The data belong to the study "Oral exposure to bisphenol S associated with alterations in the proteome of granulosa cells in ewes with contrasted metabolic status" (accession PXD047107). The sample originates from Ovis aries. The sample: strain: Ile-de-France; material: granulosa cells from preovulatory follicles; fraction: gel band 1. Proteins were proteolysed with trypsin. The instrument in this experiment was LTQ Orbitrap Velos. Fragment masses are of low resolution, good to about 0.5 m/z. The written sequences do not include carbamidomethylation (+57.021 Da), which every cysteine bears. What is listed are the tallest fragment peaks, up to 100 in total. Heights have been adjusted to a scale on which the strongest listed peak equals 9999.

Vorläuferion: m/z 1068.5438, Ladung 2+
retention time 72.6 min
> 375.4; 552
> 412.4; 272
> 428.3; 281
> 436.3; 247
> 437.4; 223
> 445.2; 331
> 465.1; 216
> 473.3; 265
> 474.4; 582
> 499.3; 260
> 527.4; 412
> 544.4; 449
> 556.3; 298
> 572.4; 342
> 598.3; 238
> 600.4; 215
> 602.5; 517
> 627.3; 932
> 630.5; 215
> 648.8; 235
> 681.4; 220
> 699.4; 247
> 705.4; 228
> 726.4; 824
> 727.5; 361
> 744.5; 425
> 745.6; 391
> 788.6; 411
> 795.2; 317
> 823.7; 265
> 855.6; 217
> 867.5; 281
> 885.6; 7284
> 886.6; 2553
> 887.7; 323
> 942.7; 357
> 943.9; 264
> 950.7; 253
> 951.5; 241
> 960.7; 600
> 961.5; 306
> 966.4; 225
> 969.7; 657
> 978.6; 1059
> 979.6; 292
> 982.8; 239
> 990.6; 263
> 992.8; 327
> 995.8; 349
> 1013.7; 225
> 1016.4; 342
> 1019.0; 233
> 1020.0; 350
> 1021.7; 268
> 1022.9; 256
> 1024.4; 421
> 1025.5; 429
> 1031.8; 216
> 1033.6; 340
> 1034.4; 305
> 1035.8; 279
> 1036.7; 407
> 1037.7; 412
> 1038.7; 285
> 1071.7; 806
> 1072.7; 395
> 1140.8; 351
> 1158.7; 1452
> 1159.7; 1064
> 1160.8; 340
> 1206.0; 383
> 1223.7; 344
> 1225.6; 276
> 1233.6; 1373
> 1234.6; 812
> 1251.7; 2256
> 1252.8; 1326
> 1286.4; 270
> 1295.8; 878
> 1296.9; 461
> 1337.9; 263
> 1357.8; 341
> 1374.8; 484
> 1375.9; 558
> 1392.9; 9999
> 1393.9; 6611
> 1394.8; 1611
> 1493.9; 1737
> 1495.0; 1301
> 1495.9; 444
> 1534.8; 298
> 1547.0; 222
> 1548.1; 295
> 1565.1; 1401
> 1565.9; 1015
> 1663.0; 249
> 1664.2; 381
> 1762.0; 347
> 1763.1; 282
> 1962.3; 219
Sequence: VVGGCVATPHSWPWQVSLR [99%]
Mods: only the fixed ones
Molecular formula: C97H146N28O25S
Calculated mass: 2135.0735 Da
Bonds covered: 13 of 18
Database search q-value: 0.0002
Observed mass: 2135.073 Da
Annotated peaks:
375.4: y3
473.3: b5
474.4: y4
544.4: a6
572.4: b6
602.5: y5
726.4: b8-H2O
744.5: b8
788.6: y6
867.5: y7-H2O
885.6: y7
886.6: y7 13C
969.7: y17²⁺
978.6: b10
979.6: b10 13C
1037.7: a11
1071.7: y8
1072.7: y8 13C
1140.8: y9-H2O
1158.7: y9
1159.7: y9 13C
1223.7: a12
1233.6: b12-H2O
1234.6: b12-H2O 13C
1251.7: b12
1252.8: b12 13C
1295.8: y10
1296.9: y10 13C
1374.8: y11-H2O
1392.9: y11
1393.9: y11 13C
1493.9: y12
1495.0: y12 13C
1534.8: b14
1547.0: y13-H2O
1565.1: y13
1565.9: y13 13C
1663.0: b15
1762.0: b16
1763.1: b16 13C